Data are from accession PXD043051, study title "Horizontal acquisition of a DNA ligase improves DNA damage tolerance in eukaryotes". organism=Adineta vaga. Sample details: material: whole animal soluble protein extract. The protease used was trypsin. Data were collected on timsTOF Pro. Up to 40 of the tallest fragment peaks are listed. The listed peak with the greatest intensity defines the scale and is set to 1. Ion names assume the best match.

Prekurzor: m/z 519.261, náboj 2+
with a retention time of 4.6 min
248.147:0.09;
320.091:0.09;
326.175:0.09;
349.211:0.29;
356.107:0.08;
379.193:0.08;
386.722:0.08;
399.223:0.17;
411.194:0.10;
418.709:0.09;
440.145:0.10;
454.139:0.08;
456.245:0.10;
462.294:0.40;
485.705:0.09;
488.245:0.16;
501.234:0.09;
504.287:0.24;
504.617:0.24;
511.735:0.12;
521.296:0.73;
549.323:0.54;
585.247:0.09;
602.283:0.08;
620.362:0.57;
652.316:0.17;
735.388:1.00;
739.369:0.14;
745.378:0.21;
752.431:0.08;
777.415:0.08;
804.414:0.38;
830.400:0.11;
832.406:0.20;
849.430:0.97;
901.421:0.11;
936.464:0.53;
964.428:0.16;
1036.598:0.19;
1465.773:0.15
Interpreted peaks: 735.388: y7; 849.430: y8; 620.362: y6; 549.323: y5; 936.464: y9; 462.294: y4; 349.211: y3; 832.406: y8-NH3
Interpretation: TSNDASITTK 99%
Calculated monoisotopic mass: 1036.5037 Da | Cleavages seen: 7 of 9 | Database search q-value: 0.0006 | Neutral mass: 1036.507 Da | Stretches of unproven order: T8-K10